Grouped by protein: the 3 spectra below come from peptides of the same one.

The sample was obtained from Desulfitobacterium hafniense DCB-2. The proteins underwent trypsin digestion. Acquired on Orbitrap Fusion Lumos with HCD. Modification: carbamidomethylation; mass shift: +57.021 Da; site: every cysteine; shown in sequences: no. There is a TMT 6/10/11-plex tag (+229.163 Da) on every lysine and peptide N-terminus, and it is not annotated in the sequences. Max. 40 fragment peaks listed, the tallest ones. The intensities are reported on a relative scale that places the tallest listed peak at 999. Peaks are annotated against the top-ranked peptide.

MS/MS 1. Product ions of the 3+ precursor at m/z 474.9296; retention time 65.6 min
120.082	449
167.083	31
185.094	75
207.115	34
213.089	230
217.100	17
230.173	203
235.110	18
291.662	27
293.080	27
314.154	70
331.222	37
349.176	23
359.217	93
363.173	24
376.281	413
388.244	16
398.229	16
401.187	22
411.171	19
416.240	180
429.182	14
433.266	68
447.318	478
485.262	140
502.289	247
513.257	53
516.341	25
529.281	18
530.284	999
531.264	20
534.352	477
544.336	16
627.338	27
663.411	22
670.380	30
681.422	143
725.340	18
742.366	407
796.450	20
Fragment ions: 530.284 [b(3)]; 447.318 [y(2)]; 534.352 [y(3)]; 120.082 [imm F]; 376.281 [y(1)]; 742.366 [b(5)]; 502.289 [a(3)]; 213.089 [internal PD]; 230.173 [whole tag]; 416.240 [b(2)]; 681.422 [y(4)]; 359.217 [b(1)]; 185.094 [internal PD-CO]; 513.257 [b(3)-NH3]; 331.222 [a(1)]; 207.115 [internal FS-CO]; 627.338 [b(4)]; 516.341 [y(3)-H2O]; 663.411 [y(4)-H2O]; 796.450 [y(5)]; 725.340 [b(5)-NH3]; 235.110 [internal FS]; 217.100 [internal FS-H2O]; 388.244 [a(2)]; 398.229 [b(2)-H2O]
Leading candidate: EGNPDFSAK
ID confidence: 99%

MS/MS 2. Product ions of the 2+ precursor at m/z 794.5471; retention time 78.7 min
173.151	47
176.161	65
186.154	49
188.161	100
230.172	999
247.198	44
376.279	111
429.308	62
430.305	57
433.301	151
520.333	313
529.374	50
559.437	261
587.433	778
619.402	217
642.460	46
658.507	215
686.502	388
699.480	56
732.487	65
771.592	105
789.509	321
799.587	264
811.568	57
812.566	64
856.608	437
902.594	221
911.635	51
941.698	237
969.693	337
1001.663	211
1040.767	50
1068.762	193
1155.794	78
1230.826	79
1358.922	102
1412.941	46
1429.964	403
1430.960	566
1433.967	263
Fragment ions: 230.172 [whole tag]; 587.433 [b(1)]; 856.608 [b(4)]; 686.502 [b(2)]; 969.693 [b(5)]; 789.509 [y(6)]; 520.333 [y(3)]; 799.587 [b(3)]; 559.437 [a(1)]; 941.698 [a(5)]; 902.594 [y(7)]; 619.402 [y(4)]; 658.507 [a(2)]; 1001.663 [y(8)]; 1068.762 [b(6)]; 433.301 [y(2)]; 376.279 [y(1)]; 771.592 [a(3)]; 1155.794 [b(7)]; 732.487 [y(5)]; 1040.767 [a(6)]
Leading candidate: KVIGIVSGK
ID confidence: 99%

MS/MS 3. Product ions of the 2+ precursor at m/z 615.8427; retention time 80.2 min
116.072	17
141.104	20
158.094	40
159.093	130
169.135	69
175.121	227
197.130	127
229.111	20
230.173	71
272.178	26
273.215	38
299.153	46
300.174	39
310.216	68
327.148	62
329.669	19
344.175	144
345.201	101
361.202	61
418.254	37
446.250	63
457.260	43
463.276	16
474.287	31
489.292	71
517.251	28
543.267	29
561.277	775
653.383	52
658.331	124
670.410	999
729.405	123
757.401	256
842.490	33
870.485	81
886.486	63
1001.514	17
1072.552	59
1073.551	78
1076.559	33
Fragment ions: 670.410 [y(5)]; 561.277 [b(3)]; 757.401 [b(5)]; 175.121 [y(1)]; 344.175 [y(2)-NH3]; 159.093 [imm W]; 197.130 [internal PV]; 658.331 [b(4)]; 729.405 [a(5)]; 345.201 [b(1)]; 870.485 [b(6)]; 230.173 [whole tag]; 169.135 [internal PV-CO]; 310.216 [internal PVI]; 886.486 [y(7)]; 446.250 [b(2)]; 361.202 [y(2)]; 653.383 [y(5)-NH3]; 457.260 [y(3)-NH3]; 158.094 [y(1)-NH3]; 300.174 [internal IW]; 418.254 [a(2)]; 842.490 [a(6)]; 474.287 [y(3)]; 543.267 [b(3)-H2O]; 272.178 [internal IW-CO]
Leading candidate: DTDPVIWR
ID confidence: 99%

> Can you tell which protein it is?
Iron-sulfur cluster carrier protein (Dhaf_1985, B8FRB0).

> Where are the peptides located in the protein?
EGNPDFSAK (21-29), KVIGIVSGK (38-46), DTDPVIWR (119-126).

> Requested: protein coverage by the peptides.
The protein has 282 residues and they cover 26 of them (9%).